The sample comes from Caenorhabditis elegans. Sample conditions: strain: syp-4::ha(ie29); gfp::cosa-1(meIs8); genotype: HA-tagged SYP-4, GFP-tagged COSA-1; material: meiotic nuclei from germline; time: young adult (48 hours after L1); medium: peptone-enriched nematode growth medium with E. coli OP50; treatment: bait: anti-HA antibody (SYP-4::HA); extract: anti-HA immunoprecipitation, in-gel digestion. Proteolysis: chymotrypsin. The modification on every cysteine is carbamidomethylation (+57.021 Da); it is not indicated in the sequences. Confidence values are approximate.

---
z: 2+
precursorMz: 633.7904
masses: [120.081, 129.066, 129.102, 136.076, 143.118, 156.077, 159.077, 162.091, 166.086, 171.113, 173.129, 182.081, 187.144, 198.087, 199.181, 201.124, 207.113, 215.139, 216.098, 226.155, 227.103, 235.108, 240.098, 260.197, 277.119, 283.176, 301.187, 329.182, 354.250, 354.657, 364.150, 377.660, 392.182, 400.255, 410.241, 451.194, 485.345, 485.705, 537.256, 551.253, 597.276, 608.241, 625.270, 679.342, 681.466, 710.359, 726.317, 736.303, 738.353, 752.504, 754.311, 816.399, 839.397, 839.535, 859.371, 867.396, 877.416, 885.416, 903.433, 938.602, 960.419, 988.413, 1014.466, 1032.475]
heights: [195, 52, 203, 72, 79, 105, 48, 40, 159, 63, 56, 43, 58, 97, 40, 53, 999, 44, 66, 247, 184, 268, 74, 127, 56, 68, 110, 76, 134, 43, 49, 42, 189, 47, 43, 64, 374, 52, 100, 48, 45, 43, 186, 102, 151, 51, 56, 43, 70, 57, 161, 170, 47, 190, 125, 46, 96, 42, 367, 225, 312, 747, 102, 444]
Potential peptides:
1. SFESHRDEIF: firm
Elemental formula: C56H79N15O19
Precursor mass error: -1.1 ppm
Share of listed intensity explained: 48%
Bonds covered: 7 of 9
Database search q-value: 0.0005
Protein match: Probable histone-binding protein lin-53 (lin-53, P90916)
Protein positions: 304-313
Species: Caenorhabditis elegans
Measured neutral mass: 1265.566 Da
Cleavage: one end was not made by the enzyme
Stretches of unproven order: S1-F2, R6-D7
Annotation:
imm(F)	120.081
y1	166.086
a2	207.113
b2	235.108
internal-FE	277.119
b3	364.150
b8-18^2	485.705
b9^2	551.253
y5	679.342
y6	816.399
b7	859.371
y7-18	885.416
y7	903.433
a8	960.419
b8	988.413
y8-18	1014.466
y8	1032.475